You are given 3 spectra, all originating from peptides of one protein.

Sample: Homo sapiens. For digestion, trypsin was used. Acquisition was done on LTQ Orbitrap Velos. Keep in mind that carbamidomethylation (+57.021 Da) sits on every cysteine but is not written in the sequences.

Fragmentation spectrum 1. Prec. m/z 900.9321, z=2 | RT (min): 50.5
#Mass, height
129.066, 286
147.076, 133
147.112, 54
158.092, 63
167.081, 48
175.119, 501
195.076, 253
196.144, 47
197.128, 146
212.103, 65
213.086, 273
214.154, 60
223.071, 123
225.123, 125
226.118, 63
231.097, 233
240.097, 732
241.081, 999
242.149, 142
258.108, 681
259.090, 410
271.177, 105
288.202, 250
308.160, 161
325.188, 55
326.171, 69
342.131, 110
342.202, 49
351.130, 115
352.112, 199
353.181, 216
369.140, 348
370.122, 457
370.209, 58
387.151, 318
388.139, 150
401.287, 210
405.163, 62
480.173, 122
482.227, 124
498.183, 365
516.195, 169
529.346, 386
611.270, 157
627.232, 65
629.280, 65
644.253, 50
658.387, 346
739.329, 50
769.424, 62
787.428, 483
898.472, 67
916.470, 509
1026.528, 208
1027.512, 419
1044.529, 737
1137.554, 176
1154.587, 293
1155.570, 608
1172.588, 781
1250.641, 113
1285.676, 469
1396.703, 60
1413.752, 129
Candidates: {"EEEQLQQEEEQLLR": 0.99}
Fragment assignments: 175.119 -> y1, 288.202 -> y2, 401.287 -> y3, 529.346 -> y4, 658.387 -> y5, 787.428 -> y6, 916.470 -> y7, 1044.529 -> y8, 1172.588 -> y9, 1285.676 -> y10, 1413.752 -> y11, 259.090 -> b2, 388.139 -> b3, 516.195 -> b4, 629.280 -> b5, 158.092 -> y1-NH3, 271.177 -> y2-NH3, 769.424 -> y6-H2O, 898.472 -> y7-H2O, 1026.528 -> y8-H2O, 1027.512 -> y8-NH3, 1154.587 -> y9-H2O, 1155.570 -> y9-NH3, 1396.703 -> y11-NH3, 241.081 -> b2-H2O, 370.122 -> b3-H2O, 498.183 -> b4-H2O, 611.270 -> b5-H2O, 739.329 -> b6-H2O, 231.097 -> a2, 214.154 -> int QL-CO, 240.097 -> int EQ-H2O, 242.149 -> int QL, 258.108 -> int EQ, 369.140 -> int EEQ-H2O, 370.209 -> int QLQ, 387.151 -> int EEQ

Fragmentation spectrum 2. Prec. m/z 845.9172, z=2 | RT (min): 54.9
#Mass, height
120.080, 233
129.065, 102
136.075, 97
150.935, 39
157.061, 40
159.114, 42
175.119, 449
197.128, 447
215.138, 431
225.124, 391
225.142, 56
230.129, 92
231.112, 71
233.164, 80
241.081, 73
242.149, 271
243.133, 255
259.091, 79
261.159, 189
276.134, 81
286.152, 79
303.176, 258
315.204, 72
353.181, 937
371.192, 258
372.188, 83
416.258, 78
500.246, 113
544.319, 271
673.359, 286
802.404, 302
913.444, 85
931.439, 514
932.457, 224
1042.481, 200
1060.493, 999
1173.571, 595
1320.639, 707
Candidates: {"ELQFLEEEEQLQR": 0.99}
Fragment assignments: 175.119 -> y1, 303.176 -> y2, 416.258 -> y3, 544.319 -> y4, 673.359 -> y5, 802.404 -> y6, 931.439 -> y7, 1060.493 -> y8, 1173.571 -> y9, 1320.639 -> y10, 243.133 -> b2, 371.192 -> b3, 286.152 -> y2-NH3, 913.444 -> y7-H2O, 1042.481 -> y8-H2O, 225.124 -> b2-H2O, 353.181 -> b3-H2O, 500.246 -> b4-H2O, 215.138 -> a2, 233.164 -> int FL-CO, 241.081 -> int EE-H2O, 242.149 -> int LQ, 259.091 -> int EE, 261.159 -> int FL, 276.134 -> int QF, 120.080 -> imm(F)

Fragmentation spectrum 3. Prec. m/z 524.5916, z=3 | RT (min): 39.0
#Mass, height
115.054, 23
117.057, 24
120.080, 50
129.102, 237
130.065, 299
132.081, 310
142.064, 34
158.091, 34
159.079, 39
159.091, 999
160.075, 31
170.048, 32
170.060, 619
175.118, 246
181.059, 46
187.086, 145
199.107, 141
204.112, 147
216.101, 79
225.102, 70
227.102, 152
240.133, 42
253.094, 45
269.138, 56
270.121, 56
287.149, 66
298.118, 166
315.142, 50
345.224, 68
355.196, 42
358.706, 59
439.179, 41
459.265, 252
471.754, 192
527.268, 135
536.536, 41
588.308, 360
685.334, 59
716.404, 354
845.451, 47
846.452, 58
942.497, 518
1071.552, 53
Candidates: {"WQWEPEKENAVR": 0.99}
Fragment assignments: 175.118 -> y1, 345.224 -> y3, 459.265 -> y4, 588.308 -> y5, 716.404 -> y6, 358.706 -> y6++, 845.451 -> y7, 942.497 -> y8, 471.754 -> y8++, 1071.552 -> y9, 315.142 -> b2, 158.091 -> y1-NH3, 527.268 -> y9-H2O++, 298.118 -> b2-NH3, 287.149 -> a2, 199.107 -> int EP-CO, 227.102 -> int EP, 355.196 -> int PEK, 159.091 -> imm(W)

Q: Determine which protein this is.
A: Trichohyalin (TCHH, Q07283).